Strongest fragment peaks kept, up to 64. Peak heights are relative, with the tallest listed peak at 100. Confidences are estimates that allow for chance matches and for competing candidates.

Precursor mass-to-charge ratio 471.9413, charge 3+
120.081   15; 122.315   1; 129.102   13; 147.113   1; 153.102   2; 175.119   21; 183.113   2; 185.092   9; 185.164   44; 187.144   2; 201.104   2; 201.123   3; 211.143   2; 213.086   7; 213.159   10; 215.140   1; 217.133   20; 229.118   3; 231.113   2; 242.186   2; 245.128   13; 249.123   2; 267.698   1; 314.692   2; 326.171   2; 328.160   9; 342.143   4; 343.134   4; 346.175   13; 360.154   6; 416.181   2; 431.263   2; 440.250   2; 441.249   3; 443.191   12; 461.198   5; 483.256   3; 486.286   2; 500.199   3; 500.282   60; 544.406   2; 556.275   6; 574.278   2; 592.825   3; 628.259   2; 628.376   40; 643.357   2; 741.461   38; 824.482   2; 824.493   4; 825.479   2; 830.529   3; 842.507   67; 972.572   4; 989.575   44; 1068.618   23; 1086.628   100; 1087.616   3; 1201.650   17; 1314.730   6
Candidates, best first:
1. VLDPFTIKPLDR [0.99]
Modifications: none | Theoretical neutral mass: 1412.8028 Da | Intensity explained: 87% | Bonds covered: 9 of 11 | Measured neutral mass: 1412.802 Da
Peak identities:
120.081   15 imm(F); 122.315   1 ?; 129.102   13 ?; 147.113   1 ?; 153.102   2 ?; 175.119   21 y1; 183.113   2 ?; 185.092   9 internal DP-CO; 185.164   44 a2; 187.144   2 internal TI-CO; 201.104   2 ?; 201.123   3 internal LD-CO; 211.143   2 internal PL; 213.086   7 internal DP; 213.159   10 b2; 215.140   1 internal TI; 217.133   20 internal PF-CO; 229.118   3 internal LD; 231.113   2 internal FT-H2O; 242.186   2 internal IK; 245.128   13 internal PF; 249.123   2 internal FT; 267.698   1 ?; 314.692   2 y5++; 326.171   2 internal LDP; 328.160   9 ?; 342.143   4 ?; 343.134   4 ?; 346.175   13 internal PFT; 360.154   6 internal DPF; 416.181   2 ?; 431.263   2 ?; 440.250   2 ?; 441.249   3 ?; 443.191   12 ?; 461.198   5 internal DPFT; 483.256   3 y4-NH3; 486.286   2 y8-H2O++; 500.199   3 ?; 500.282   60 y4; 544.406   2 ?; 556.275   6 ?; 574.278   2 ?; 592.825   3 ?; 628.259   2 ?; 628.376   40 y5; 643.357   2 ?; 741.461   38 y6; 824.482   2 ?; 824.493   4 y7-H2O; 825.479   2 y7-NH3; 830.529   3 ?; 842.507   67 y7; 972.572   4 ?; 989.575   44 y8; 1068.618   23 y9-H2O; 1086.628   100 y9; 1087.616   3 ?; 1201.650   17 y10; 1314.730   6 y11

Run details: Proteolytic enzyme: trypsin. For these measurements the instrument was Orbitrap Fusion Lumos.